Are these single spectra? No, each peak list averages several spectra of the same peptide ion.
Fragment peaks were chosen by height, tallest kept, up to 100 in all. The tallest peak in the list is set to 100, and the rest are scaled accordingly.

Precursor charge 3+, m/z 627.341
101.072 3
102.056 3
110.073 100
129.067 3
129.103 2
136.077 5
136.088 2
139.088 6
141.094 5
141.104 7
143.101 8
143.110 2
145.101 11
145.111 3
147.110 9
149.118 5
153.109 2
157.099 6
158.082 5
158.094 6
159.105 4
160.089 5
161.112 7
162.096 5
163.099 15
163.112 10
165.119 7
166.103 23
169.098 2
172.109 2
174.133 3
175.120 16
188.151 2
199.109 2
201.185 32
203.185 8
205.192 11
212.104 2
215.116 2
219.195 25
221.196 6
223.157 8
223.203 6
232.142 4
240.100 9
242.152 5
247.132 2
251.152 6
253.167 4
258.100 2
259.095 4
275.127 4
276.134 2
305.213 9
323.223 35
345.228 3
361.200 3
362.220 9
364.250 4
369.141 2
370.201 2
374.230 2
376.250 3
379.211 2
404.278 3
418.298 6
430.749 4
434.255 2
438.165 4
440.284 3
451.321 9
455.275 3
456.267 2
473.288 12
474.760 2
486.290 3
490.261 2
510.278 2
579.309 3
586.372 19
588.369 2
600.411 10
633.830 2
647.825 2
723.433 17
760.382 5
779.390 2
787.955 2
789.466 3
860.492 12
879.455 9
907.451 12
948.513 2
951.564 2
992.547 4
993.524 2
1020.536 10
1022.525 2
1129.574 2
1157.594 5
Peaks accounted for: {"175.120": "y1", "232.142": "y2", "345.228": "y3", "473.288": "y4", "586.372": "y5", "723.433": "y6", "362.220": "y6++", "860.492": "y7", "430.749": "y7++", "760.382": "b4", "907.451": "b5", "1020.536": "b6", "1157.594": "b7", "579.309": "b7++", "647.825": "b8++", "158.094": "y1-NH3", "215.116": "y2-NH3", "455.275": "y4-H2O", "879.455": "a5", "992.547": "a6", "379.211": "int(HIQ)", "101.072": "Q immonium", "102.056": "E immonium", "110.073": "H immonium", "305.213": "whole tag"}
Potential peptides:
* [+304.2054]-Q[-17.0265]QESFIHHIQIGR [very high]
Molecular formula: C77[13C]7H130N25[15N]O23; From protein: Uncharacterized metal-dependent hydrolase YcfH (ycfH, P0AFQ7); Protein positions: 109-121; Taxon: Escherichia coli; Residues whose order the peaks leave open: Q1-S4

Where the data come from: Species sampled: Escherichia coli. Fragmentation was done with HCD.